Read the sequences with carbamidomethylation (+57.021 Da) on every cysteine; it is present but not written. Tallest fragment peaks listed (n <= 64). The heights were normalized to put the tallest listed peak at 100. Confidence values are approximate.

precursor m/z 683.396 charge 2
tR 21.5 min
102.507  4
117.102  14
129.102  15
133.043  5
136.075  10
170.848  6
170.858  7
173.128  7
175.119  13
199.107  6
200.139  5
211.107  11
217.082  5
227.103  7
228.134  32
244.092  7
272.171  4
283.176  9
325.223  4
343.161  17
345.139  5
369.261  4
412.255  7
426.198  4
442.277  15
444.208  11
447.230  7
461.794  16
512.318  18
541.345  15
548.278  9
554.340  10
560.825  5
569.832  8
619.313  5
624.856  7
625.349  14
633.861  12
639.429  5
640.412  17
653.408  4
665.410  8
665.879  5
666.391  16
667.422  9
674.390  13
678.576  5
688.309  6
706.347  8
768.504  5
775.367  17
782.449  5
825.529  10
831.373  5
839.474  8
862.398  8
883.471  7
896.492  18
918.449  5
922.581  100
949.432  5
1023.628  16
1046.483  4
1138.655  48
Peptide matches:
* VQDTPGKVVGPIR (confidence 99%)
Matched intensity: 62% | Backbone bonds with an ion: 10 of 12 | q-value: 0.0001 | From protein: Titin (TTN, Q8WZ42) | Protein's organism: Homo sapiens | Order not shown by the fragments: G10-I12
Matched peaks: 175.119 (y_1) | 442.277 (y_4) | 541.345 (y_5) | 640.412 (y_6) | 768.504 (y_7) | 825.529 (y_8) | 922.581 (y_9) | 461.794 (y_9^2) | 1023.628 (y_10) | 512.318 (y_10^2) | 1138.655 (y_11) | 569.832 (y_11^2) | 633.861 (y_12^2) | 228.134 (b_2) | 343.161 (b_3) | 444.208 (b_4) | 560.825 (y_11-H2O^2) | 624.856 (y_12-H2O^2) | 625.349 (y_12-NH3^2) | 211.107 (b_2-NH3) | 426.198 (b_4-H2O) | 200.139 (a_2) | 674.390 (prec-H2O^2) | 199.107 (internal TP) | 217.082 (internal DT) | 244.092 (internal QD) | 283.176 (internal PGK) | 345.139 (internal QDT)

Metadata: Species sampled: Homo sapiens. Sample details: material: right atrium biopsy; clinical group: mitral valve regurgitation; fraction: 9. Enzymatic digestion was performed using trypsin. These are HCD spectra acquired on Q Exactive.